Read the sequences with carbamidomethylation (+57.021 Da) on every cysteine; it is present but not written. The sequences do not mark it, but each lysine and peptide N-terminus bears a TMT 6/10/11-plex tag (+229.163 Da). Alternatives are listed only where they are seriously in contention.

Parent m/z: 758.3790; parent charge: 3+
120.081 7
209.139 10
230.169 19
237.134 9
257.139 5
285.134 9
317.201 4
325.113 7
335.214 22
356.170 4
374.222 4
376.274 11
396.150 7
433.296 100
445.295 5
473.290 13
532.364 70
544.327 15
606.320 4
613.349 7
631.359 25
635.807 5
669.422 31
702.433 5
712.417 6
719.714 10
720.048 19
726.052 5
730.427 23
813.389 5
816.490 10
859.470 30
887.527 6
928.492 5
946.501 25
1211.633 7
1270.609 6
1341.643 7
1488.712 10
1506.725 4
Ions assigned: imm(F) (120.081), int. HV-CO (209.139), tag ion (230.169), int. HV (237.134), int. FH-CO (257.139), int. FH (285.134), b1 (317.201), y4^2 (335.214), int. AFH (356.170), b2 (374.222), y1 (376.274), y2 (433.296), a3 (445.295), b3 (473.290), y3 (532.364), b4 (544.327), b5-H2O (613.349), b5 (631.359), y4 (669.422), a6 (702.433), b6-H2O (712.417), b6 (730.427), y5 (816.490), b7 (859.470), y6 (887.527), b8-H2O (928.492), b8 (946.501), b14-H3PO4 (1506.725)
Match: SGVASVESSS[+79.9663]GEAFHVGK
Assignment confidence: 70%
Not ruled out: SGVASVESS[+79.9663]SGEAFHVGK (confidence 25%); SGVASVES[+79.9663]SSGEAFHVGK (confidence 5%)
Taxon: Bos taurus; Precursor neutral mass: 2272.115 Da

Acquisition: Species sampled: Homo sapiens. The digest was prepared with trypsin. Fragment spectra were generated by HCD and measured on Q Exactive Plus.